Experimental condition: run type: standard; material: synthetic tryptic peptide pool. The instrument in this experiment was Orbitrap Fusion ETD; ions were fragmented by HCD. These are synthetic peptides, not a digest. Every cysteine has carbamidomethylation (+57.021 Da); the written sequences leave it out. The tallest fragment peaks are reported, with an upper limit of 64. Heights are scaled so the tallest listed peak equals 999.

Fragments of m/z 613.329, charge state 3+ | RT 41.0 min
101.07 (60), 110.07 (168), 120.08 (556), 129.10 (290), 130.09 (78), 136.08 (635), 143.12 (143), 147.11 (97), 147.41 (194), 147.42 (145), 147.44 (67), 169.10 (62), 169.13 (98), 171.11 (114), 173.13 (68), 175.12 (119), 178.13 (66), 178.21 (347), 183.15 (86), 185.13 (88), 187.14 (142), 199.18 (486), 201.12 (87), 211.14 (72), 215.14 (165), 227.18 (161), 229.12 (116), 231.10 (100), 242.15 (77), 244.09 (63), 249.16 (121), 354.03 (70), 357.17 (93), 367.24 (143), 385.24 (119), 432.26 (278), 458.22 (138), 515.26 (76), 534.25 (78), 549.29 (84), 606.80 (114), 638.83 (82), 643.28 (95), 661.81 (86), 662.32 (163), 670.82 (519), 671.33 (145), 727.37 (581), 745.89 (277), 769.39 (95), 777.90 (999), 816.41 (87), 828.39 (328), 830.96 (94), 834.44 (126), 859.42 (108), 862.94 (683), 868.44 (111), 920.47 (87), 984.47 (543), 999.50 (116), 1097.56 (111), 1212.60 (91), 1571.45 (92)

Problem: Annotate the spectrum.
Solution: 147.11 -> y1 +K, 643.28 -> y5, 828.39 -> y7 +GK, 1097.56 -> y10 +IGV, 549.29 -> y10^2+, 1212.60 -> y11 +D, 606.80 -> y11^2+, 670.82 -> y12^2+ +Q, 727.37 -> y13^2+ +I, 777.90 -> y14^2+ +T, 834.44 -> y15^2+ +I, 862.94 -> y16^2+ +G, 171.11 -> b2 +LG, 385.24 -> b4 +IT, 129.10 -> y1-H2O, 130.09 -> y1-NH3, 920.47 -> y9-CH4SO, 638.83 -> y12-CH4SO^2+, 662.32 -> y12-NH3^2+, 745.89 -> y14-CH4SO^2+, 830.96 -> y16-CH4SO^2+, 367.24 -> b4-H2O, 143.12 -> a2, 187.14 -> IT-CO internal, 201.12 -> DI-CO internal, 215.14 -> IT internal, 229.12 -> DI internal, 242.15 -> IQ internal, 244.09 -> QD internal, 357.17 -> IQD internal, 458.22 -> TIQD internal, 101.07 -> Imm-Q, 120.08 -> Imm-F, 671.33 -> y12^2+ M+1

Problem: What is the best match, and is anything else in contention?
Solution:
#1 LGITIQDIGVGKDFM[+15.9949]SK - 0.99

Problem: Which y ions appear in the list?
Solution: y1, y5, y7, y10, y11, y12, y13, y14, y15 and y16.